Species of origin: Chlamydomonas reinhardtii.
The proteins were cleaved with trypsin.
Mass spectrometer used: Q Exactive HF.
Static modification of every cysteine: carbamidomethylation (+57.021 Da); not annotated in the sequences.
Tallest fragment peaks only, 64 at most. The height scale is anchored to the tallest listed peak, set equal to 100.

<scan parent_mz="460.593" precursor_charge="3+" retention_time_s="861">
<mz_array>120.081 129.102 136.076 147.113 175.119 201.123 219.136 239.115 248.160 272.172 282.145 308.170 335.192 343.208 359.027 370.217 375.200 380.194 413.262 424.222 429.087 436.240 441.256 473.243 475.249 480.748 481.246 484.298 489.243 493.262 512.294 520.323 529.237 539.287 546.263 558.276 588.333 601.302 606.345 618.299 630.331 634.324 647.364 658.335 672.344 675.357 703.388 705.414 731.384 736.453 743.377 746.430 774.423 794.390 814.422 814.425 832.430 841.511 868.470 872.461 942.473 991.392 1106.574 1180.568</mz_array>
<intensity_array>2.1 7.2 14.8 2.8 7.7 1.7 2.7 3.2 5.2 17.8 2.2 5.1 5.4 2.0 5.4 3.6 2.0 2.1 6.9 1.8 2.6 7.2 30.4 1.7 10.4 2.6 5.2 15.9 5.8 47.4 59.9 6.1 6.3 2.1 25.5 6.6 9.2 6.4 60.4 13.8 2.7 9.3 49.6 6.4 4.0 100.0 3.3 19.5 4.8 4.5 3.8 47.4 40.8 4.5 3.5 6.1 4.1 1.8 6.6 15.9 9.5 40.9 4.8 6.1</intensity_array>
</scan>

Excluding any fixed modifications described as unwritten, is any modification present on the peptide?
The answer is no.

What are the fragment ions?
y1 +K at 147.113; y2 +T at 248.160; y3 +S at 335.192; y4 +T at 436.240; y5 +G at 493.262; y6 +I at 606.345; y7 +V at 705.414; y8 +Y at 868.470; b3 +RVN at 370.217; b4 +A at 441.256; b5 +A at 512.294; b6 +Y at 675.357; b7 +V at 774.423; y1-18 at 129.102; y5-18 at 475.249; y6-18 at 588.333; y11-18 at 1106.574; b2-17^2 at 120.081; b6-17 at 658.335; a4 at 413.262; a5 at 484.298; a6 at 647.364; a7 at 746.430; imm Y at 136.076

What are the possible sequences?
RVNAAYVIGTSTK [almost certain]
Probable second peptide in the scan: THIEHITQYGIGNEAR/4 at m/z 460.48, with y1 at 175.119; b2 at 239.115; y3 at 375.200; y4 at 489.243; y5 at 546.263; b5 at 618.299; b6 at 731.384; b7 at 832.430; b10 at 1180.568